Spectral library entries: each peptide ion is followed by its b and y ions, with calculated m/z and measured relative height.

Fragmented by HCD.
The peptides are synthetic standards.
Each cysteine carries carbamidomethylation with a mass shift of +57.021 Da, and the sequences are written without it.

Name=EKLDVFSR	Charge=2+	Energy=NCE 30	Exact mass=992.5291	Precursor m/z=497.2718
175.119 | 252 <y1>; 258.145 | 219 <b2>;
262.151 | 163 <y2>; 371.229 | 162 <b3>;
409.219 | 338 <y3>; 410.216 | 73 <b7^2+>;
432.751 | 217 <y7^2+>; 508.288 | 342 <y4>;
623.315 | 632 <y5>; 736.399 | 999 <y6>

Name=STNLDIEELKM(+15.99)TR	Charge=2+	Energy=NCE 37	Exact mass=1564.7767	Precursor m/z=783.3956
175.119 | 544 <y1>; 189.087 | 555 <b2>;
276.167 | 370 <y2>; 303.130 | 999 <b3>;
416.214 | 286 <b4>; 423.202 | 337 <y3>;
461.737 | 96 <y7^2+>; 518.279 | 195 <y8^2+>;
531.241 | 370 <b5>; 551.297 | 407 <y4>;
572.298 | 29 <b10^2+>; 575.792 | 140 <y9^2+>;
632.334 | 127 <y10^2+>; 644.325 | 62 <b6>;
664.381 | 398 <y5>; 689.356 | 79 <y11^2+>;
793.424 | 514 <y6>; 922.466 | 856 <y7>;
1035.550 | 522 <y8>; 1150.577 | 688 <y9>;
1263.661 | 131 <y10>; 1377.704 | 40 <y11>

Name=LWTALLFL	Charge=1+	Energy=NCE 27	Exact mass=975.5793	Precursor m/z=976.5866
279.170 | 95 <y2>; 300.171 | 166 <b2>;
401.218 | 175 <b3>; 472.255 | 368 <b4>;
585.340 | 999 <b5>; 698.424 | 737 <b6>;
845.492 | 404 <b7>

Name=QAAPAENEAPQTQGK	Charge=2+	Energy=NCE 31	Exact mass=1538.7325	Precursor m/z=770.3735
147.113 | 24 <y1>; 200.103 | 424 <b2>;
204.134 | 151 <y2>; 271.140 | 540 <b3>;
332.193 | 85 <y3>; 368.193 | 16 <b4>;
433.241 | 171 <y4>; 439.230 | 15 <b5>;
551.262 | 28 <y10^2+>; 561.299 | 23 <y5>;
568.273 | 12 <b6>; 586.781 | 6 <y11^2+>;
635.307 | 721 <y12^2+>; 658.352 | 999 <y6>;
670.826 | 223 <y13^2+>; 729.389 | 331 <y7>;
811.358 | 17 <b8>; 858.432 | 126 <y8>;
882.395 | 22 <b9>; 972.474 | 273 <y9>;
1101.517 | 187 <y10>; 1107.506 | 4 <b11>;
1172.554 | 134 <y11>; 1208.554 | 4 <b12>;
1269.607 | 654 <y12>; 1340.644 | 90 <y13>;
1411.681 | 9 <y14>

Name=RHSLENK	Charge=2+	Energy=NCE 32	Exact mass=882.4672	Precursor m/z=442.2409
147.113 | 448 <y1>; 247.645 | 34 <b4^2+>;
261.156 | 490 <y2>; 294.167 | 177 <b2>;
312.167 | 222 <b5^2+>; 369.188 | 32 <b6^2+>;
381.199 | 121 <b3>; 390.198 | 31 <y3>;
494.283 | 298 <b4>; 503.282 | 33 <y4>;
590.314 | 30 <y5>; 623.326 | 999 <b5>;
727.373 | 24 <y6>; 737.369 | 438 <b6>

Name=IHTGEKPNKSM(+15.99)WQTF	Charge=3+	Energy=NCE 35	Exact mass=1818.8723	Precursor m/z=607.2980
166.086 | 402 <y1>; 251.150 | 999 <b2>;
267.134 | 322 <y2>; 352.198 | 106 <b3>;
395.193 | 11 <y3>; 409.219 | 24 <b4>;
439.230 | 21 <b8^2+>; 538.262 | 77 <b5>;
620.311 | 63 <b11^2+>; 666.357 | 58 <b6>;
713.351 | 30 <b12^2+>; 777.380 | 38 <b13^2+>;
1154.530 | 21 <y9>; 1239.615 | 37 <b11>

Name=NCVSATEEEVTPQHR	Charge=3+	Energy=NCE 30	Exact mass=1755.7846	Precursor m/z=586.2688
175.119 | 217 <y1>; 269.148 | 181 <y4^2+>;
275.081 | 582 <b2>; 312.178 | 106 <y2>;
319.672 | 43 <y5^2+>; 374.149 | 237 <b3>;
440.236 | 35 <y3>; 498.249 | 35 <y8^2+>;
537.289 | 999 <y4>; 613.294 | 189 <y10^2+>;
638.337 | 724 <y5>; 648.813 | 107 <y11^2+>;
692.329 | 521 <y12^2+>; 737.405 | 370 <y6>;
741.863 | 305 <y13^2+>; 762.309 | 37 <b7>;
821.878 | 46 <y14^2+>; 866.448 | 228 <y7>;
995.490 | 193 <y8>; 1124.533 | 90 <y9>;
1225.581 | 51 <y10>

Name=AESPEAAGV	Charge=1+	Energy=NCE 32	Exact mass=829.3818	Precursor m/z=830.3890
118.086 | 10 <y1>; 175.108 | 132 <y2>;
201.087 | 239 <b2>; 246.145 | 57 <y3>;
288.119 | 238 <b3>; 317.182 | 145 <y4>;
385.172 | 501 <b4>; 446.225 | 32 <y5>;
514.214 | 237 <b5>; 543.277 | 999 <y6>;
585.251 | 423 <b6>; 630.309 | 194 <y7>;
656.289 | 387 <b7>; 713.310 | 77 <b8>